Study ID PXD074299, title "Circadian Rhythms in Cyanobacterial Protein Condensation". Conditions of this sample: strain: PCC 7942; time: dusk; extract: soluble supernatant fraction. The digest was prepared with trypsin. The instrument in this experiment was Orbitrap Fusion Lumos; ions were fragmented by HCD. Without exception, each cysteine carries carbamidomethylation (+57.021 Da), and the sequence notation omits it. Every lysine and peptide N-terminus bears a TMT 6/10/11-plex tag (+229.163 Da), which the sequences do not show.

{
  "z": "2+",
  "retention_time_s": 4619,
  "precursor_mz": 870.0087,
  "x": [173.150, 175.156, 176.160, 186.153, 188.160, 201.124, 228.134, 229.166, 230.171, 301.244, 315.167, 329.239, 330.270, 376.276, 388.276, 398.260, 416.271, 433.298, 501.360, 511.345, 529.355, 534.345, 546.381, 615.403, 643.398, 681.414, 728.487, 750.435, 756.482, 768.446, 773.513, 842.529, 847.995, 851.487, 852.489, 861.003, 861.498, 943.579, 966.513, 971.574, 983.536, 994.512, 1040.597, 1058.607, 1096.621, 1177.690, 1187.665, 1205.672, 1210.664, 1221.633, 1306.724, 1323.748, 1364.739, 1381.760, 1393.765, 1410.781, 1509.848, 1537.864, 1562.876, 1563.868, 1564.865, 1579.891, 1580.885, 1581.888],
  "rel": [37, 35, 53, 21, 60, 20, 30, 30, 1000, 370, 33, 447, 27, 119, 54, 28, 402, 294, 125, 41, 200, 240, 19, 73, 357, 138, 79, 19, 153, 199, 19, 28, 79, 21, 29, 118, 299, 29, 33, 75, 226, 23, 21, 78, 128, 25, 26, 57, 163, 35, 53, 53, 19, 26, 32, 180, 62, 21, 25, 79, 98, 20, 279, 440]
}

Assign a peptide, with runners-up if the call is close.
1) VSLNLNTSFTGK (prob. 99%)

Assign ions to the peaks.
y1 = 376.276 | y2 = 433.298 | y3 = 534.345 | y4 = 681.414 | y5 = 768.446 | y7 = 983.536 | y8 = 1096.621 | y9 = 1210.664 | y10 = 1323.748 | y11 = 1410.781 | b1 = 329.239 | b2 = 416.271 | b3 = 529.355 | b4 = 643.398 | b5 = 756.482 | b7 = 971.574 | b8 = 1058.607 | b9 = 1205.672 | b10 = 1306.724 | y5-H2O = 750.435 | y6-H2O = 851.487 | y7-NH3 = 966.513 | y11-NH3 = 1393.765 | b2-H2O = 398.260 | b3-H2O = 511.345 | b8-H2O = 1040.597 | b9-H2O = 1187.665 | a1 = 301.244 | a2 = 388.276 | a3 = 501.360 | a4 = 615.403 | a5 = 728.487 | a7 = 943.579 | a9 = 1177.690 | p-H2O++ = 861.003 | p-NH3++ = 861.498 | int(SL) = 201.124 | int(LN) = 228.134 | int(SLN) = 315.167 | cleaved tag = 230.171